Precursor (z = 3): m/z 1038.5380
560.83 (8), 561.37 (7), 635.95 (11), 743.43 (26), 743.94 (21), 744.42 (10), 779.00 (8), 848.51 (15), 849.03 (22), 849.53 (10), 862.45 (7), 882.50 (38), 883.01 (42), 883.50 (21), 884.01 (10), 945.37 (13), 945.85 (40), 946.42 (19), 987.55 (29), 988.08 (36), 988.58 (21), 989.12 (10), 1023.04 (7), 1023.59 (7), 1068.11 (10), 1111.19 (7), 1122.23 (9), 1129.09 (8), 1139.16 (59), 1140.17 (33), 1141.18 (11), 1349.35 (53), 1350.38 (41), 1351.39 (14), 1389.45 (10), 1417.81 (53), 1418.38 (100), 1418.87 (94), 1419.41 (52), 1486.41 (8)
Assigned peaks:
635.95 → y3 +K(tmt)PY
1122.23 → y7
561.37 → y7^2+
1389.45 → y10 +PVA
883.01 → y13^2+ +PMM(ox)
988.08 → y15^2+ +PL
1023.59 → y16^2+ +A
779.00 → b4
1068.11 → b7 +STT
1139.16 → b8 +A
1349.35 → b10 +PL
862.45 → b13^2+ +PMM(ox)
1418.38 → b21^2+
1111.19 → a8
1140.17 → b8 isotope
1350.38 → b10 isotope
Match: (tmt)-SYWLSTTAPLPMM(ox)PVAEDEIK(tmt)PY (20%); alternatively (tmt)-SYWLSTTAPLPM(ox)MPVAEDEIK(tmt)PY (20%); alternatively (tmt)-SYWLSTTAPLP(ox)MMPVAEDEIK(tmt)PY (5%); alternatively none of these (55%)

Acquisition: The sample originates from Homo sapiens. Conditions of this sample: material: lens capsule; fraction: 29% acetonitrile elution step. Enzymatic digestion was performed using trypsin. The instrument in this experiment was Orbitrap Fusion; ions were fragmented by CID. MS2 resolution: low (0.5 m/z tolerance).